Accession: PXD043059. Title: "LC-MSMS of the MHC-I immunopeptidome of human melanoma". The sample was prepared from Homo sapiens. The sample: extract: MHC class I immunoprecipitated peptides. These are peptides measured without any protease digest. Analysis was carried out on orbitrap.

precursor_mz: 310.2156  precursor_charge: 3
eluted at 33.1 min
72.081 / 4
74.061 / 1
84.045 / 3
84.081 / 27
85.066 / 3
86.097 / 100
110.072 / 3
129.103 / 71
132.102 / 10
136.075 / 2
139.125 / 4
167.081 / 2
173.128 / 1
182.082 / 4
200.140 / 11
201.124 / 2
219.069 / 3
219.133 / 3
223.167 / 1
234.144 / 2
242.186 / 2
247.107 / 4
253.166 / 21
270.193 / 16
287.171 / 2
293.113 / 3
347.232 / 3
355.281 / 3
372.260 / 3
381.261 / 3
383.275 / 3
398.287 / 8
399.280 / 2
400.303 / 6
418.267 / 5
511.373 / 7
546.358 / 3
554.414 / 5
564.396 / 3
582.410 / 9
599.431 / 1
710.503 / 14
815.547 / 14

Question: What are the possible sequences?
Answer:
* LRLKAKSL | secure, 99%

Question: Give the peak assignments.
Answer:
* 84.081 = imm(K-17)
* 86.097 = imm(L/I)
* 132.102 = y1
* 200.140 = internal KA
* 201.124 = y2-18
* 219.133 = y2
* 242.186 = internal LK
* 253.166 = b2-17
* 270.193 = b2
* 287.171 = internal AKS
* 347.232 = y3
* 355.281 = a3
* 383.275 = b3
* 398.287 = internal RLK
* 418.267 = y4
* 511.373 = b4
* 546.358 = y5
* 554.414 = a5
* 564.396 = b5-18
* 582.410 = b5
* 710.503 = b6
* 815.547 = y7